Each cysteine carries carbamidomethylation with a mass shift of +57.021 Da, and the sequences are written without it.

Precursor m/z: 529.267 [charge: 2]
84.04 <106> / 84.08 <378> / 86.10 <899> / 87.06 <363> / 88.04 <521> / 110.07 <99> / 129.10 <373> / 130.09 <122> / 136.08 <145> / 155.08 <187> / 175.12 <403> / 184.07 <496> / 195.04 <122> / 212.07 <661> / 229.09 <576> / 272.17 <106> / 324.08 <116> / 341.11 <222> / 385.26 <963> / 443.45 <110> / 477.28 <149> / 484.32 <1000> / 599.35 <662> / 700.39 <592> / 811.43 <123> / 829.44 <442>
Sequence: NNETDVPLR - very strong, 99%
Modifications: none
Calculated monoisotopic mass: 1056.5200 Da
Observed mass: 1056.519 Da
Order taken from the database: P7-L8
Assignments: immonium E-H2O 84.04, immonium L/I 86.10, a1 87.06, immonium D 88.04, y1 175.12, b2-NH3 212.07, b2 229.09, b3-NH3 341.11, y3 385.26, y4 484.32, y5 599.35, y6 700.39, y7-H2O 811.43, y7 829.44

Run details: Sample from Caenorhabditis elegans. Sample details: material: whole animals, neuronal proteins labelled by TurboID; genotype: pkc-1(nj3) loss of function; pan-neuronal TurboID; time: young adult; extract: streptavidin-enriched proteins, total peptides. Proteolysis was carried out with trypsin. Measured on Q Exactive HF (HCD).